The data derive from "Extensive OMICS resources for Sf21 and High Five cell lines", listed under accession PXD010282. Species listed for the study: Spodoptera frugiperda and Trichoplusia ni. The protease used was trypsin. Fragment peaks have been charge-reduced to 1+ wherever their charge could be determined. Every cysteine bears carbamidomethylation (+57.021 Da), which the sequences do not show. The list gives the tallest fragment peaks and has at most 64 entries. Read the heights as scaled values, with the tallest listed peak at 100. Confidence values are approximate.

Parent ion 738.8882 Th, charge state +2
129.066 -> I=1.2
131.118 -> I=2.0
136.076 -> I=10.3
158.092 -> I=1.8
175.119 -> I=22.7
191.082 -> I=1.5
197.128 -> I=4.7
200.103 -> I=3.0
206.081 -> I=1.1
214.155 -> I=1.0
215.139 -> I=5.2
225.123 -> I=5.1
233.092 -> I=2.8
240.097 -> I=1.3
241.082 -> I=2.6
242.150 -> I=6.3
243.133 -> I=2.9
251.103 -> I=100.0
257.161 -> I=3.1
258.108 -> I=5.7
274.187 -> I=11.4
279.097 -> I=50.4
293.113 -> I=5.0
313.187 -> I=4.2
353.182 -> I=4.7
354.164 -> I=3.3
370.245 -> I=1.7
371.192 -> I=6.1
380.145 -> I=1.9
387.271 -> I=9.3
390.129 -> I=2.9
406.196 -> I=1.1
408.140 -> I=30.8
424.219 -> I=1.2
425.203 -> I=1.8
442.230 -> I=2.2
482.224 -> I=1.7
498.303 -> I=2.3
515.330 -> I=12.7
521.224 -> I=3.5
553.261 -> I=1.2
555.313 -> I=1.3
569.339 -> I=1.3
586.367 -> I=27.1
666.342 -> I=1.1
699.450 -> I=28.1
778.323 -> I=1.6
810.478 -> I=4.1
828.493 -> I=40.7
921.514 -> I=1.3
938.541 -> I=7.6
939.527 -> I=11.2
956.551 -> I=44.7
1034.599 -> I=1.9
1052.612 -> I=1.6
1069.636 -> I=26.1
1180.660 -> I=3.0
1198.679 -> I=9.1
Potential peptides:
* DYELQELAQIVR 99%
Calculated monoisotopic mass: 1475.7620 Da | Mass error: -0.1 ppm | Matched intensity: 94% | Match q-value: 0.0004 | Neutral mass: 1475.762 Da | Residues whose order the peaks leave open: D1-Y2
Peak assignments:
Imm-Y 136.08
y1-NH3 158.09
y1 175.12
int. AQ 200.10
int. LQ-CO 214.16
int. EL-CO 215.14
int. EL-H2O 225.12
int. QE-H2O 240.10
int. LQ 242.15
int. EL 243.13
a2 251.10
y2-NH3 257.16
int. QE 258.11
y2 274.19
b2 279.10
int. YE 293.11
int. LAQ 313.19
int. ELQ-H2O 353.18
y3-NH3 370.25
int. ELQ 371.19
a3 380.15
y3 387.27
b3-H2O 390.13
int. YEL 406.20
b3 408.14
int. QELA 442.23
y4-NH3 498.30
y4 515.33
b4 521.22
y5-NH3 569.34
y5 586.37
y6 699.45
b6 778.32
y7-H2O 810.48
y7 828.49
y8-H2O 938.54
y8-NH3 939.53
y8 956.55
y9-NH3 1052.61
y9 1069.64
y10-H2O 1180.66
y10 1198.68